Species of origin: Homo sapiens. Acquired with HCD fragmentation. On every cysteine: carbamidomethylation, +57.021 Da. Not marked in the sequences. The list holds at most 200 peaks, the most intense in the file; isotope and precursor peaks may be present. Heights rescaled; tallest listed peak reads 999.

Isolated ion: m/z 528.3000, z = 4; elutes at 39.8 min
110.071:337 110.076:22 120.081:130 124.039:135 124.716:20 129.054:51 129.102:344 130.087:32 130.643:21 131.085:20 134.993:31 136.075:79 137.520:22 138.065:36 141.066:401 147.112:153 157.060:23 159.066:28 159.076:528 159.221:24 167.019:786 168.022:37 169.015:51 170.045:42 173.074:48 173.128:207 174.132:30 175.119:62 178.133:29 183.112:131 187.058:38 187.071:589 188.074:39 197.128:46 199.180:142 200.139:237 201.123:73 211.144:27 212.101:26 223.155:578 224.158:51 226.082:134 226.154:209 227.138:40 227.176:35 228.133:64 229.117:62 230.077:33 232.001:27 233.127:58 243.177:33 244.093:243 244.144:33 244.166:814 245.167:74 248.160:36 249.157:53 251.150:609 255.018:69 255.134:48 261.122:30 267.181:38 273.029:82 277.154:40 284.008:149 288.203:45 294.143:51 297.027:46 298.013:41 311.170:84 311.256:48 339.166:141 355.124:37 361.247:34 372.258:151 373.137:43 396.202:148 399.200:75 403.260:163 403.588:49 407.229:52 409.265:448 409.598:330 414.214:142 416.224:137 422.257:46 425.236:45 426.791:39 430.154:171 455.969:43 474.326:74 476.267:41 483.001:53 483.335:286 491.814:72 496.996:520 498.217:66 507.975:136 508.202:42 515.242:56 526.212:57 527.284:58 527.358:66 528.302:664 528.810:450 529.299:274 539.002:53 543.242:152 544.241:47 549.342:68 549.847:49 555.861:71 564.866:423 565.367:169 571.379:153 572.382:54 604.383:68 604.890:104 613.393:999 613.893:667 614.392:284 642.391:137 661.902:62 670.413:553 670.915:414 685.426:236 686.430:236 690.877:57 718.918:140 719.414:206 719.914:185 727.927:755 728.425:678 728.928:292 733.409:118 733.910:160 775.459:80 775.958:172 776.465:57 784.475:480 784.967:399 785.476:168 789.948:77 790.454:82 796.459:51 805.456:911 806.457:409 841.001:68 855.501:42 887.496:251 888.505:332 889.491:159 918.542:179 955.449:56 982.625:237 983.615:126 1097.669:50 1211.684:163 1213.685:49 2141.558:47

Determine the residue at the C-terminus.
That is lysine (K).

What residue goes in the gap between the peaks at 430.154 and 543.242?
Difference 113.088, in line with leucine or isoleucine (L/I) (residue mass 113.084).

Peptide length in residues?
Number of residues: 18.

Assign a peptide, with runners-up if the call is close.
GEENIIDNPYLRPVKKPK
P(correct): 90%

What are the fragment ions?
613.393 -> y10++; 244.166 -> y2; 727.927 -> y12++; 728.425 -> y12++ 13C; 613.893 -> y10++ 13C; 187.071 -> b2; 670.413 -> y11++; 159.076 -> a2; 784.475 -> y13++; 409.265 -> y10+++; 564.866 -> y9++; 670.915 -> y11++ 13C; 129.102 -> y1-H2O; 409.598 -> y10+++ 13C; 728.928 -> y12++ 13C2; 483.335 -> y8++; 614.392 -> y10++ 13C2; 226.154 -> y2-H2O; 719.414 -> y12-NH3++; 719.914 -> y12-NH3++ 13C; 775.958 -> y13-NH3++; 430.154 -> b4; 565.367 -> y9++ 13C; 147.112 -> y1; 543.242 -> b5; 372.258 -> y3; 718.918 -> y12-H2O++; 775.459 -> y13-H2O++; 136.075 -> Imm-Y; 245.167 -> y2 13C; 841.001 -> y14++; 661.902 -> y11-NH3++; 526.212 -> b5-NH3; 776.465 -> y13-NH3++ 13C; 515.242 -> a5; 544.241 -> b5 13C; 373.137 -> internal-EEN; 227.138 -> y2-NH3; 426.791 -> y7++; 188.074 -> b2 13C; 355.124 -> internal-EEN-H2O; 130.087 -> y1-NH3

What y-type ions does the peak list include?
y1, y2, y3, y7, y8, y9, y10, y11, y12, y13 and y14.

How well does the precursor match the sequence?
The calculated value is m/z 528.2968, and the resulting error is +6.0 ppm.

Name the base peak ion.
At m/z 613.393: y10++, corresponding to the last 10 residues (PYLRPVKKPK), charge 2+.